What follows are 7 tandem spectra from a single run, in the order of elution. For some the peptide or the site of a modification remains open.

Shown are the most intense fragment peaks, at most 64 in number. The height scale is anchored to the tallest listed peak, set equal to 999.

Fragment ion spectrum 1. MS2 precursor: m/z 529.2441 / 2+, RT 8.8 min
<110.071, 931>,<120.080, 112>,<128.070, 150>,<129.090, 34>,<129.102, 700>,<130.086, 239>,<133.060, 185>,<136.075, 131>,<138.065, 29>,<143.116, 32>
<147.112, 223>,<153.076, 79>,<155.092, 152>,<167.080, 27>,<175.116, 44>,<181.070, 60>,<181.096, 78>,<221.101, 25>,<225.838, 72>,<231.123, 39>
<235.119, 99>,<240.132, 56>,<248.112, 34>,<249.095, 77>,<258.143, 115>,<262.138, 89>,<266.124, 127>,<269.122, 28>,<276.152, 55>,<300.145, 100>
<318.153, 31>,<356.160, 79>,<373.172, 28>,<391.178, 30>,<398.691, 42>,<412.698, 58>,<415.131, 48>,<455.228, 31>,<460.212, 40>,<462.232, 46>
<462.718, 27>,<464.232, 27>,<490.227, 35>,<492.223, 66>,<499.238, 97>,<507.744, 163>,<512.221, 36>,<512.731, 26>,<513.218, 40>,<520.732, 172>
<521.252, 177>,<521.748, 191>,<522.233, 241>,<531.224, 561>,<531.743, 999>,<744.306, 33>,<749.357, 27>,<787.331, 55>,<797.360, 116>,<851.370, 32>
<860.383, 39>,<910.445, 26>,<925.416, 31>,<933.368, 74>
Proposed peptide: [Carbamyl]-HQGTVTEDK, moderate
Peaks accounted for: 110.07 -> H immonium, 129.10 -> y_1-H2O+, 130.09 -> y_1-NH3+, 147.11 -> y_1+, 520.73 -> p-NH3++, 258.14 -> int(GTV), 262.14 -> y_2+, 153.08 -> a_1+, 492.22 -> y_4+, 181.07 -> b_1+, 240.13 -> int(GTV-H2O), 860.38 -> y_8-NH3+, 391.18 -> y_3+, 373.17 -> y_3-H2O+, 749.36 -> y_7+

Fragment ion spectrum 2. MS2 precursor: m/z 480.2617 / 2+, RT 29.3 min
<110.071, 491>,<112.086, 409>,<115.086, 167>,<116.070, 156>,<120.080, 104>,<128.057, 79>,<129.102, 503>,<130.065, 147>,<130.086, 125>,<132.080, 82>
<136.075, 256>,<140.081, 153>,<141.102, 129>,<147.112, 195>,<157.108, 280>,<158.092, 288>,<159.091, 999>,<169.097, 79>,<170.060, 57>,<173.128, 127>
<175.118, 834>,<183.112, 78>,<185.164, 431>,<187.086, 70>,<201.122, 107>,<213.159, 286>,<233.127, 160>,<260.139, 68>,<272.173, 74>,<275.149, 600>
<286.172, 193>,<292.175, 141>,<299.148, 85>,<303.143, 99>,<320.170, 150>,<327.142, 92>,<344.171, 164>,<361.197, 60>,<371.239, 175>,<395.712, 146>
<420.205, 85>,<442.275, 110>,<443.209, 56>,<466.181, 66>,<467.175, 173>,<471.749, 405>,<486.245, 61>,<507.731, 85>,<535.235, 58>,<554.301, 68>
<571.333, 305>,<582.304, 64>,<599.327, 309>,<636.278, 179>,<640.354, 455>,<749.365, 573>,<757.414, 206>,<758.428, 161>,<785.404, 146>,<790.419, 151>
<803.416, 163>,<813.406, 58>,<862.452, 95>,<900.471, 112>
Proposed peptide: RYPS[Dehydrated]LWR, high
Modifications: dehydration on S4
Intensity explained: 45%
Species: Homo sapiens
Peaks accounted for: 159.09 -> W immonium, 175.12 -> y_1+, 640.35 -> y_5+, 112.09 -> R-NH3 immonium, 471.75 -> p-NH3++, 599.33 -> b_5+, 571.33 -> a_5+, 158.09 -> y_1-NH3+, 157.11 -> y_1-H2O+, 136.08 -> Y immonium, 757.41 -> a_6+, 344.17 -> y_2-NH3+, 803.42 -> y_6+, 320.17 -> b_2+, 785.40 -> b_6+, 292.18 -> a_2+, 303.14 -> b_2-NH3+, 582.30 -> b_5-NH3+, 486.25 -> b_4+, 361.20 -> y_2+

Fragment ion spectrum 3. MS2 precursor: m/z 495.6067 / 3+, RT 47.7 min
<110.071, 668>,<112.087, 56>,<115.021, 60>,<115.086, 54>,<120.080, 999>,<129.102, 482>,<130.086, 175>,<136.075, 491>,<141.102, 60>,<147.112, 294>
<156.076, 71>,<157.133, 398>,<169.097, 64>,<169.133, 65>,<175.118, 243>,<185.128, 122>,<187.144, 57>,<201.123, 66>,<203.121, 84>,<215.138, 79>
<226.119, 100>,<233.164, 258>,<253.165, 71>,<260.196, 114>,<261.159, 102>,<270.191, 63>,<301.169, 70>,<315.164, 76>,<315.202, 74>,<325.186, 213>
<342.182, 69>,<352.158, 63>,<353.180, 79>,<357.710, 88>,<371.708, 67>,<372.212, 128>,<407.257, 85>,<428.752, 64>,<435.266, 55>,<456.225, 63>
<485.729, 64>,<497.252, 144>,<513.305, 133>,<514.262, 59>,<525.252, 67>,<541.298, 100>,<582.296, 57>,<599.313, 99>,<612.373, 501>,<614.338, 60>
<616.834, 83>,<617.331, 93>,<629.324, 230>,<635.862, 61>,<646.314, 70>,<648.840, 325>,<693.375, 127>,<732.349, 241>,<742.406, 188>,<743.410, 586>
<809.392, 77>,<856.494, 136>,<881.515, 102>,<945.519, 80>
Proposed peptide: VDKQSALMVN[Ammonia-loss]GVLK, moderate
Peaks accounted for: 743.41 -> y_7+, 612.37 -> y_6+, 129.10 -> y_1-H2O+, 147.11 -> y_1+, 629.32 -> b_6+, 325.19 -> b_3-H2O+, 742.41 -> b_7+, 130.09 -> y_1-NH3+, 856.49 -> y_8+, 513.31 -> y_5+, 372.21 -> y_7++, 693.38 -> y_13++, 260.20 -> y_2+, 353.18 -> int(VN[Ammonia-loss]GV), 315.16 -> b_6++, 315.20 -> a_3+, 371.71 -> b_7++, 428.75 -> y_8++, 635.86 -> y_12++

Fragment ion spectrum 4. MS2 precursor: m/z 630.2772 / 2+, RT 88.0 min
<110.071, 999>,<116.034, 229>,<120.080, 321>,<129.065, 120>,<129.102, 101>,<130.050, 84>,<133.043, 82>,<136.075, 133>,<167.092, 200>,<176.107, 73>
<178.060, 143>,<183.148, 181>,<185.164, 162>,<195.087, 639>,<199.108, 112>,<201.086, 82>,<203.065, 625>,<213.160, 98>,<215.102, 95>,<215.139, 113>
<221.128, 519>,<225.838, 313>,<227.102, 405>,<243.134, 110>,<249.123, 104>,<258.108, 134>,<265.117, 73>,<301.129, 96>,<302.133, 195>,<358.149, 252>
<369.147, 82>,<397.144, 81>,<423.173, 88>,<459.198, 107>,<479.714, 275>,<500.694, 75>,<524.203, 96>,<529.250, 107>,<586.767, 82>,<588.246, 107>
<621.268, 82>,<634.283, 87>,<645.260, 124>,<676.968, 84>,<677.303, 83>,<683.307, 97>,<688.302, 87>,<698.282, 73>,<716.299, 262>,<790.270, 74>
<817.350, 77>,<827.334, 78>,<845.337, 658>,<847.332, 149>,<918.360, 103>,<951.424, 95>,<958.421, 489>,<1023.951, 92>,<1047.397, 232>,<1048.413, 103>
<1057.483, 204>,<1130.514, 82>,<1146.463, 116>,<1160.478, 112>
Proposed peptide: no confident match

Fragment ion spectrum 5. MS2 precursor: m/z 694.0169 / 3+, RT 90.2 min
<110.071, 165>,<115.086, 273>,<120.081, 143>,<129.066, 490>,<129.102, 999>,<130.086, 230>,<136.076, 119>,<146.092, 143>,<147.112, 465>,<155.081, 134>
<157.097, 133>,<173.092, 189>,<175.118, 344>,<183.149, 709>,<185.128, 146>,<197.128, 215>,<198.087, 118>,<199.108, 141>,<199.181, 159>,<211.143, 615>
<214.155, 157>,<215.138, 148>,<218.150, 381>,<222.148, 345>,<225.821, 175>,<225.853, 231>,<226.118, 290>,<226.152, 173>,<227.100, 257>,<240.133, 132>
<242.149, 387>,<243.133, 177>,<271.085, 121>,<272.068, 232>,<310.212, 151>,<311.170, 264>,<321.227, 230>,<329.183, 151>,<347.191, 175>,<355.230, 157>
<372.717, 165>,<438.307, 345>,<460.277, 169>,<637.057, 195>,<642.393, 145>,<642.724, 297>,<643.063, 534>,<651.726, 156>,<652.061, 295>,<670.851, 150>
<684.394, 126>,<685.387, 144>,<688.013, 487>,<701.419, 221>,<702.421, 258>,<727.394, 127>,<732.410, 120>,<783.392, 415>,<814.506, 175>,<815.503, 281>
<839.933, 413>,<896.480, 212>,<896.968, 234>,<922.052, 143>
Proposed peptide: QC[Carbamidomethyl]LLN[Ammonia-loss]GAPELAADWLNRR, very low
Peaks accounted for: 688.01 -> p-H2O+++, 783.39 -> y_14++, 839.93 -> y_15++, 175.12 -> y_1+, 272.07 -> b_2-NH3+, 896.48 -> y_16++, 372.72 -> y_5++, 670.85 -> y_11++, 727.39 -> y_5-NH3+, 271.09 -> b_2-H2O+

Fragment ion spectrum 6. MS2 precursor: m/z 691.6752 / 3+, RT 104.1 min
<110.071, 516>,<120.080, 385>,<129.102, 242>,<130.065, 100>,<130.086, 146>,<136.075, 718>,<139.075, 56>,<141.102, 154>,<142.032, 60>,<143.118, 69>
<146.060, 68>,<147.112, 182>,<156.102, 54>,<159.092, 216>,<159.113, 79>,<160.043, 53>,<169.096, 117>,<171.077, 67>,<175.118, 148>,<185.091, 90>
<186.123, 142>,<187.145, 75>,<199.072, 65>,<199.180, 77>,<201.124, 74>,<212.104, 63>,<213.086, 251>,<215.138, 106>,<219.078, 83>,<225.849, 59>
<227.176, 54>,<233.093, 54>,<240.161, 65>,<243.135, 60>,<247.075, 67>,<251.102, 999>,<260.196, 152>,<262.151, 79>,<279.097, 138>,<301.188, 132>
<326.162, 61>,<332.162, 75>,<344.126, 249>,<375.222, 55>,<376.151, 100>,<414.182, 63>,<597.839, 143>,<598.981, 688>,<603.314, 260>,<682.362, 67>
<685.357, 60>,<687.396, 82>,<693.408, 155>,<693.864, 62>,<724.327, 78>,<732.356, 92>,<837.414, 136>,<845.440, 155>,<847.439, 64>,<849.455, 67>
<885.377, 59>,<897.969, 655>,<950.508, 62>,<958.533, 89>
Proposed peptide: DYPDYYK[Carbamidomethyl]IILEPMDLK, low / DYPD[Carbamidomethyl]YYKIILEPMDLK, very low
The peaks do not settle the modification site.
Peaks accounted for (best match): 251.10 -> a_2+, 136.08 -> Y immonium, 598.98 -> y_14+++, 897.97 -> y_14++, 603.31 -> y_5+, 344.13 -> int(PMD), 129.10 -> y_1-H2O+, 147.11 -> y_1+, 845.44 -> y_7+, 260.20 -> y_2+, 130.09 -> y_1-NH3+, 279.10 -> b_2+, 837.41 -> int(PDYYK[Carbamidomethyl]I), 376.15 -> b_3+, 732.36 -> y_6+, 958.53 -> y_8+, 724.33 -> int(PDYYK[Carbamidomethyl]), 849.46 -> y_13++, 375.22 -> y_3+

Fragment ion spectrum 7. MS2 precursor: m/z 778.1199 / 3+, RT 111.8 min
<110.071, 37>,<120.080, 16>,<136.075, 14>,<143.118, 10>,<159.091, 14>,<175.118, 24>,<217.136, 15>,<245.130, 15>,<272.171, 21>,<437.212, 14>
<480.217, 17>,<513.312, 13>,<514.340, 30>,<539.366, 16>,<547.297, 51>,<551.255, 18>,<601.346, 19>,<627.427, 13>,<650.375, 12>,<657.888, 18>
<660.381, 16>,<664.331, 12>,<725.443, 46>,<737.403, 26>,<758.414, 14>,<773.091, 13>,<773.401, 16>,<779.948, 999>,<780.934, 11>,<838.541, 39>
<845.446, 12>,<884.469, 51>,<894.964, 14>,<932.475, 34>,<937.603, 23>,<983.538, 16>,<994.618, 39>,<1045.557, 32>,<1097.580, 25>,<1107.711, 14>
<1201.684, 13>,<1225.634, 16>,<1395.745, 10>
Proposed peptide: [Carbamidomethyl]-RVLLWLVGLQNVFSHQLPR, very low
Peaks accounted for: 884.47 -> y_7+, 725.44 -> b_5+, 994.62 -> b_8+, 110.07 -> H immonium, 737.40 -> y_6+, 1097.58 -> y_9+, 175.12 -> y_1+, 937.60 -> b_7+, 272.17 -> y_2+, 539.37 -> b_4+, 120.08 -> F immonium, 983.54 -> y_8+, 1225.63 -> y_10+, 159.09 -> W immonium, 1107.71 -> b_9+, 513.31 -> y_4+, 650.38 -> y_5+, 1395.75 -> y_12+

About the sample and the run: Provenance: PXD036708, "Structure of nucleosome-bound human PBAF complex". Species of origin: Homo sapiens. Conditions of this sample: strain: Expi293F; material: purified recombinant PBAF complex bound to acetylated nucleosome; treatment: DSS cross-linking with ADP-BeF3. Digestion of the proteins employed trypsin. Note that the data were acquired on Q Exactive with HCD fragmentation.